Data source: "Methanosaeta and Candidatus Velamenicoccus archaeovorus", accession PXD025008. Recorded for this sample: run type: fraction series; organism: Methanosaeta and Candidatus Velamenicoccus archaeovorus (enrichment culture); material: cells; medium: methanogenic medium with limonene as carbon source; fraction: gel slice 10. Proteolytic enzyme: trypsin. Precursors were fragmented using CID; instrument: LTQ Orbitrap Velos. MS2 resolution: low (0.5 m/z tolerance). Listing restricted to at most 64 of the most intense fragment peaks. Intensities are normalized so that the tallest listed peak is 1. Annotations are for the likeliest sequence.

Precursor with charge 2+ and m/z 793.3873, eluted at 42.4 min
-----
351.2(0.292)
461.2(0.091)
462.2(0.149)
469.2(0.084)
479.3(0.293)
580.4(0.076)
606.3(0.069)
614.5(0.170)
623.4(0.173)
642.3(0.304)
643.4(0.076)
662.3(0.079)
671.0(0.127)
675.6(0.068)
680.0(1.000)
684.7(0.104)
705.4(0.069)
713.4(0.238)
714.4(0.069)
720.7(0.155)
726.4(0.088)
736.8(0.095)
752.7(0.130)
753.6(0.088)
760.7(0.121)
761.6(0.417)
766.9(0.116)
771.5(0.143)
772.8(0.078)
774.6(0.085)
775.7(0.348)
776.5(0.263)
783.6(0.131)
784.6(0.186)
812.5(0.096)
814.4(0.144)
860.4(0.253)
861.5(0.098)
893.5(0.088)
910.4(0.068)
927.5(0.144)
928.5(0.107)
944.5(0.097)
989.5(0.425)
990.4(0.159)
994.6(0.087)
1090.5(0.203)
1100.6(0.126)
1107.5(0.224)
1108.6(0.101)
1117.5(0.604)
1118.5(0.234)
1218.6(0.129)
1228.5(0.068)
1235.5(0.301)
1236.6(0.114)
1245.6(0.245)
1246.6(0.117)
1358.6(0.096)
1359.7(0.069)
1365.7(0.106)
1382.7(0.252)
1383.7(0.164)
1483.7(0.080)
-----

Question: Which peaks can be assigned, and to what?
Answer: {"351.2": "y3+ +FGK", "479.3": "y4+ +Q", "642.3": "y5+ +Y", "713.4": "y6+ +A", "860.4": "y7+ +M(ox)", "989.5": "y8+ +E", "1117.5": "y9+ +Q", "1245.6": "y10+ +Q", "623.4": "y10++", "1358.6": "y11+ +L", "680.0": "y11++", "736.8": "y12++ +N", "469.2": "b4+", "726.4": "b6+ +QE", "944.5": "b8+ +M(ox)A", "1107.5": "b9+ +Y", "1235.5": "b10+ +Q", "1382.7": "b11+ +F", "461.2": "y4-H2O+", "462.2": "y4-NH3+", "1228.5": "y10-NH3+", "580.4": "b5-NH3+", "927.5": "b8-NH3+", "1090.5": "b9-NH3+", "1218.6": "b10-NH3+", "1365.7": "b11-NH3+", "784.6": "p-H2O++", "643.4": "y5+ 13C", "714.4": "y6+ 13C", "861.5": "y7+ 13C", "928.5": "b8-NH3+ 13C", "990.4": "y8+ 13C", "1108.6": "b9+ 13C", "1118.5": "y9+ 13C", "1236.6": "b10+ 13C", "1246.6": "y10+ 13C", "1359.7": "y11+ 13C", "1383.7": "b11+ 13C"}

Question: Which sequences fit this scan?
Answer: LNLQQEM(ox)AYQFGK [0.99]

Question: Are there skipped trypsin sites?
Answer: Missed cleavages: none.

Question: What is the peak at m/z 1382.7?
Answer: The peak at m/z 1382.7 is assigned to b11+, which represents the first 11 residues (LNLQQEMAYQF), charge 1+.